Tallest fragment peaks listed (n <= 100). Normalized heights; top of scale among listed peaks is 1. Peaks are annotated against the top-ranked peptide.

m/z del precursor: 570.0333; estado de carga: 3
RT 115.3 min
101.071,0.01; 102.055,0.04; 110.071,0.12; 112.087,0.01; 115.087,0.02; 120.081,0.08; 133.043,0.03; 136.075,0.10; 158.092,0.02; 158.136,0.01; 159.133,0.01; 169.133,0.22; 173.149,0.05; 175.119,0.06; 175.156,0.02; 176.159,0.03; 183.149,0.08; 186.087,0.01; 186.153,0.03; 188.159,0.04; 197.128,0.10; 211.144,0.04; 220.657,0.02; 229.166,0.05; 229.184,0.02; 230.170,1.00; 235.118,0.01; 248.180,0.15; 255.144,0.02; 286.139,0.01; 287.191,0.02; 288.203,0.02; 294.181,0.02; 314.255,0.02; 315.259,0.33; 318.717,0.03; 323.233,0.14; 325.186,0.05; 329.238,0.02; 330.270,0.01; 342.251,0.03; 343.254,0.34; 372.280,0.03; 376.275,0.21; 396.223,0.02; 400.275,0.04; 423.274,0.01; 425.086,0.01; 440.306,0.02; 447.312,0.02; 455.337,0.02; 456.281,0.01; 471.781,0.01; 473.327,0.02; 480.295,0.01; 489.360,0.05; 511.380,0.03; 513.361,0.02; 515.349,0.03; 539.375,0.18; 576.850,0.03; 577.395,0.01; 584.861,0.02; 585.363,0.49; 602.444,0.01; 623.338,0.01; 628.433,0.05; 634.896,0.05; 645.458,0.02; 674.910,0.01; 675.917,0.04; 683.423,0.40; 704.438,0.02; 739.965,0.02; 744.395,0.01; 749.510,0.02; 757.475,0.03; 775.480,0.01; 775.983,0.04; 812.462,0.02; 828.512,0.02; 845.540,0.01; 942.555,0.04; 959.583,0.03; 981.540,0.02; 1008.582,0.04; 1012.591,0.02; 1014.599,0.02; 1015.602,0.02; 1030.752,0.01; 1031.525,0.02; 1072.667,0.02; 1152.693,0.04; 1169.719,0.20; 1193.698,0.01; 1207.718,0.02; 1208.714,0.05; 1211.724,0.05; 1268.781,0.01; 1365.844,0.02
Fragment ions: 230.17 = intact tag, 585.36 = y(8)++, 683.42 = y(10)++, 343.25 = b(1), 315.26 = a(1), 169.13 = PV-CO internal, 376.28 = y(1), 1169.72 = y(8), 539.38 = b(3), 323.23 = y(3)++, 197.13 = PV internal, 183.15 = PI-CO internal, 325.19 = PIN internal, 634.90 = y(9)++, 628.43 = y(3)-NH3, 211.14 = PI internal, 942.56 = y(6)-NH3, 102.06 = imm E, 1152.69 = y(8)-NH3, 576.85 = y(8)-NH3++, 959.58 = y(6), 515.35 = y(2)-NH3, 757.48 = y(4)-NH3, 511.38 = a(3), 1365.84 = y(10), 828.51 = y(5)-NH3, 749.51 = b(5), 158.09 = NA-CO internal, 645.46 = y(3), 294.18 = PVP internal, 1072.67 = y(7), 396.22 = PINA internal, 440.31 = b(2), 423.27 = y(5)++, 112.09 = imm R-NH3, 471.78 = y(6)-NH3++, 845.54 = y(5), 1268.78 = y(9), 674.91 = y(10)-NH3++, 186.09 = NA internal, 480.30 = y(6)++
Peptide: (tmt)-IPVPINAELRK(tmt)
Estimated confidence: 99%
Alternative assignments: none
PTMs: a TMT 6/10/11-plex tag on the N-terminus and a TMT 6/10/11-plex tag on K11; Formula: C73[13C]8H140N18[15N]2O19; Monoisotopic mass: 1707.0813 Da; Precursor error: -1.9 ppm; Stretches of unproven order: A7-E8, L9-R10

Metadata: The origin of the sample is Mus musculus. Recorded for this sample: material: primary lung fibroblasts; tmt channels: control, hypoosmotic, hyperosmotic, low temperature, high temperature (duplicates) mixed in one run. Enzyme: trypsin. Precursors were fragmented using HCD; instrument: Q Exactive.